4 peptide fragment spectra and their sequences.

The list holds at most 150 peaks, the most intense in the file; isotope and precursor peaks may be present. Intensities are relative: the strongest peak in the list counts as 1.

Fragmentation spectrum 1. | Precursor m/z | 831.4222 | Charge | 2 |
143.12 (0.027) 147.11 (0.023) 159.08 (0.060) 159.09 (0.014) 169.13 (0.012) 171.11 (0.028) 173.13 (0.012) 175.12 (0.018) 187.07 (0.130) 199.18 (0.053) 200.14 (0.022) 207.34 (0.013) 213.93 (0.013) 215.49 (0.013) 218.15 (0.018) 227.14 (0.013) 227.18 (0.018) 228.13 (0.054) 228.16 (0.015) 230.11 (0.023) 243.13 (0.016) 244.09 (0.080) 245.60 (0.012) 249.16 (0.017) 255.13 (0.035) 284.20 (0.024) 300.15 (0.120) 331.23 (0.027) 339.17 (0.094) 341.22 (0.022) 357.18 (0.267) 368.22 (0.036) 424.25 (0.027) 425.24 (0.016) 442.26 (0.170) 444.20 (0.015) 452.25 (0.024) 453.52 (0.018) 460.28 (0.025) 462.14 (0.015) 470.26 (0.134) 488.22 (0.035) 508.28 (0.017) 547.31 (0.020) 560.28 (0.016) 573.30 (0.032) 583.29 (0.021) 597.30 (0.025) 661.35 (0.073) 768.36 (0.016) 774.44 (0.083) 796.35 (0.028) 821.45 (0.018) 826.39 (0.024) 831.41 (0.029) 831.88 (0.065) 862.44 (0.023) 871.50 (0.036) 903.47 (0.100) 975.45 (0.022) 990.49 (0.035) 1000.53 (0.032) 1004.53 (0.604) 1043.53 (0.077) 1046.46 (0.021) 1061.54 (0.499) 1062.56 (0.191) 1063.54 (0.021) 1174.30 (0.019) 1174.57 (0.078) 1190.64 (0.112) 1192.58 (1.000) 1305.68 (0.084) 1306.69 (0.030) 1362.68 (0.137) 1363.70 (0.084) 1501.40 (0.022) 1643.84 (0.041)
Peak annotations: {"147.11": "y1+", "243.13": "b2+", "339.17": "b3-H2O+", "341.22": "LNL internal", "357.18": "b3+", "442.26": "a4+", "452.25": "b4-H2O+", "470.26": "b4+", "1174.57": "y11-H2O+", "1192.58": "y11+", "1305.68": "y12+"}
Match: ELNLSKIQSEGNDSK [0.85]
Share of listed intensity explained: 34%

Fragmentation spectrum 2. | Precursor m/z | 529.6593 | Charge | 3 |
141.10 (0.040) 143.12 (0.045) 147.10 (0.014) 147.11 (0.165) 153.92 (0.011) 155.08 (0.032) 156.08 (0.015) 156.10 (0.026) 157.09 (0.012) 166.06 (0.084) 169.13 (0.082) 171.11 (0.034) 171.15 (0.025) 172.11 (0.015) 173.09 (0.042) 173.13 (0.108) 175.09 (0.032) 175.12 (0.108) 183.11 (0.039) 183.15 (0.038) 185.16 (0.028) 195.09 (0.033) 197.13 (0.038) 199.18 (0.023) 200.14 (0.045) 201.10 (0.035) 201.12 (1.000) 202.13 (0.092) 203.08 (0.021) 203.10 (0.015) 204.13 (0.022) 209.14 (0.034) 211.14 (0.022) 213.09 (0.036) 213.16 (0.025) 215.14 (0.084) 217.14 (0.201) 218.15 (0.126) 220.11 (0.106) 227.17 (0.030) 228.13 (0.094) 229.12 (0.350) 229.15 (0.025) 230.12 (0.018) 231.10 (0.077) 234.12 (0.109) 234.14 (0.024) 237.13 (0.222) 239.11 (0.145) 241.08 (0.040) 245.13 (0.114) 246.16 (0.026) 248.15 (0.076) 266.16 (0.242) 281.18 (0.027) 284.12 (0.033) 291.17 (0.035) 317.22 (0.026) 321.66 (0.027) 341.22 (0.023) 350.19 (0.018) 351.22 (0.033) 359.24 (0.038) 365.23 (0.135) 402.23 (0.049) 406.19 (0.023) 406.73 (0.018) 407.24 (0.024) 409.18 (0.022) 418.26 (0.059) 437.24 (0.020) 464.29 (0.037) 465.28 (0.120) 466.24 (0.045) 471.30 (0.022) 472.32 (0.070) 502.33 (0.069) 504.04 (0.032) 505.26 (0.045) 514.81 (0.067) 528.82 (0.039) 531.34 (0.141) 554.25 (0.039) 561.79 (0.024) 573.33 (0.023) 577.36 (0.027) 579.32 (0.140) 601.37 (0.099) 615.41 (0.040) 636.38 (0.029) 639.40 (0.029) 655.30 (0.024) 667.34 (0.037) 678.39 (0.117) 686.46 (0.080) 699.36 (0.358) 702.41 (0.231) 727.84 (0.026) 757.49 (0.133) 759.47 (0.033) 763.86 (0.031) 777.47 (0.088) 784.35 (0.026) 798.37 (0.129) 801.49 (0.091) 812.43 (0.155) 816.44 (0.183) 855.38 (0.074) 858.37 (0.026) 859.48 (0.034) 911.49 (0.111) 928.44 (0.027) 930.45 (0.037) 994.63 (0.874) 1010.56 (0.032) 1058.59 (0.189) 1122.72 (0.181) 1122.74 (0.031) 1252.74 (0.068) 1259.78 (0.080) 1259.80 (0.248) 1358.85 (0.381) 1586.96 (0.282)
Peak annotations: {"147.11": "y1+", "200.14": "y2-H2O+", "201.12": "a2+", "202.13": "a2+ 13C", "218.15": "y2+", "229.12": "b2+", "230.12": "b2+ 13C", "317.22": "y3+", "365.23": "VHK internal", "418.26": "y4+", "464.29": "PGPIV internal", "531.34": "y5+", "994.63": "y10+", "1122.72": "y11+", "1252.74": "b12-H2O+", "1259.78": "y12+", "1358.85": "y13+", "1586.96": "p+"}
Match: DIVHKPGPIVLTVAK [0.99]
Share of listed intensity explained: 38%

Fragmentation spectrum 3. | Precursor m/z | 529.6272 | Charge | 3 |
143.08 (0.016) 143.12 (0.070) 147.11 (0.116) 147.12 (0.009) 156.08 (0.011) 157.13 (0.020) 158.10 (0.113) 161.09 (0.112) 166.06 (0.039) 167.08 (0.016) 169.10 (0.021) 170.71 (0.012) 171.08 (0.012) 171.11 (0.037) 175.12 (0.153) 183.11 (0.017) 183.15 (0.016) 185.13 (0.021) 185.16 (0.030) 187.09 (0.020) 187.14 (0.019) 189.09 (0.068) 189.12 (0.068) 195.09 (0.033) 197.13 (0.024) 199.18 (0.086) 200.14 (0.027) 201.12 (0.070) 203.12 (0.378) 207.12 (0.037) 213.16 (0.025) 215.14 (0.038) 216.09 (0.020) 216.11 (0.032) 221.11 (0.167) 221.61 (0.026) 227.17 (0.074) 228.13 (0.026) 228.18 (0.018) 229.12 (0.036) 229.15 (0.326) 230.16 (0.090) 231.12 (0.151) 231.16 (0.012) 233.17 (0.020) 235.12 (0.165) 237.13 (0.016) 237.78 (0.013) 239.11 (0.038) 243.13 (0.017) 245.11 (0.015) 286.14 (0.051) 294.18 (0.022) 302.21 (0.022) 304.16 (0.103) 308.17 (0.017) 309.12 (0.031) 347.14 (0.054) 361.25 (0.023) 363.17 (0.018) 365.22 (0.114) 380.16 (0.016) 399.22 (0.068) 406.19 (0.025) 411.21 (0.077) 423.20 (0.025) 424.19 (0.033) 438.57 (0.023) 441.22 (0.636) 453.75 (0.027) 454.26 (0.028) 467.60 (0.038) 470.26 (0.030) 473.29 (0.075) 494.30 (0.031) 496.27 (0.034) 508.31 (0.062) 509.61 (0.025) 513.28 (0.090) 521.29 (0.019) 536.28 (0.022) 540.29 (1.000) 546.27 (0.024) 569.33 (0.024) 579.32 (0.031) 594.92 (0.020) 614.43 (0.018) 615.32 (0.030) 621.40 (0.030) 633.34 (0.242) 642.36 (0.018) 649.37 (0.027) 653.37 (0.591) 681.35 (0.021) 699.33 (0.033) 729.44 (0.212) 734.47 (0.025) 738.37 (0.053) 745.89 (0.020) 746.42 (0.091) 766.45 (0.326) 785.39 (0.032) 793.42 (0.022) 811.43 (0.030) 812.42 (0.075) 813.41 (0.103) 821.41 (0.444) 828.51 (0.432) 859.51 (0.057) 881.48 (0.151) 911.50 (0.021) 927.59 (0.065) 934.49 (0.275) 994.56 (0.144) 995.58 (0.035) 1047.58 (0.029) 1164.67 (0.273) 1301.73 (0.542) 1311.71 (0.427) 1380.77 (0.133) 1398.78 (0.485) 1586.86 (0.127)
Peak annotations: {"143.12": "GI-CO internal", "161.09": "a2+", "171.08": "b2-H2O+", "171.11": "GI internal", "175.12": "y1+", "185.16": "LV-CO internal", "189.09": "b2+", "195.09": "HG internal", "199.18": "IL-CO internal", "201.12": "LD-CO internal", "207.12": "PH-CO internal", "213.16": "LV internal", "221.11": "y3++", "221.61": "y3++ 13C", "227.17": "IL internal", "228.18": "IL internal 13C", "229.12": "LD internal", "235.12": "PH internal", "237.13": "VH internal", "286.14": "b3+", "304.16": "y2+", "308.17": "HGI internal", "399.22": "GILD internal", "411.21": "b8++", "423.20": "b4+", "424.19": "y3-NH3+", "441.22": "y3+", "540.29": "y4+", "633.34": "PHGILD internal", "642.36": "b12++", "653.37": "y5+", "766.45": "y6+", "793.42": "a8+", "821.41": "b8+", "881.48": "y7+", "934.49": "b9+", "994.56": "y8+", "1047.58": "b10+", "1164.67": "y10+", "1301.73": "y11+", "1380.77": "y12-H2O+", "1398.78": "y12+", "1586.86": "p+"}
Match: TSPHGILDILVHER [0.99]
Share of listed intensity explained: 61%

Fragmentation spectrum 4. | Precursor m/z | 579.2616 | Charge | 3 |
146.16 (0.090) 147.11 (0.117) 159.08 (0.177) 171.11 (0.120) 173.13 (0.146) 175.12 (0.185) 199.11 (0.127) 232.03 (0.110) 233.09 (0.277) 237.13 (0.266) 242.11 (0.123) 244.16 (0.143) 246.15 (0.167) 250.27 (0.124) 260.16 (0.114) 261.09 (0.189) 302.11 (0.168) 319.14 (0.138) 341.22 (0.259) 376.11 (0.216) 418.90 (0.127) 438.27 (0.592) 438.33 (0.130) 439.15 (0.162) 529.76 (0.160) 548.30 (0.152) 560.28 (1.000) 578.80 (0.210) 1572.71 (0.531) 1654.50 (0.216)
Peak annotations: {"147.11": "y1+", "171.11": "y3++", "244.16": "y2+", "261.09": "b2-NH3+", "341.22": "y3+", "438.27": "y4+", "1572.71": "y13+"}
Match: YNQTHYDFDNPPPK [0.90]
Share of listed intensity explained: 30%

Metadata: Origin (species): Homo sapiens. Proteins were subjected to digestion with trypsin. Tandem mass spectra were obtained on Q Exactive. Peaks come from MaxQuant's processed lists, in which most multiply charged fragments are given as 1+.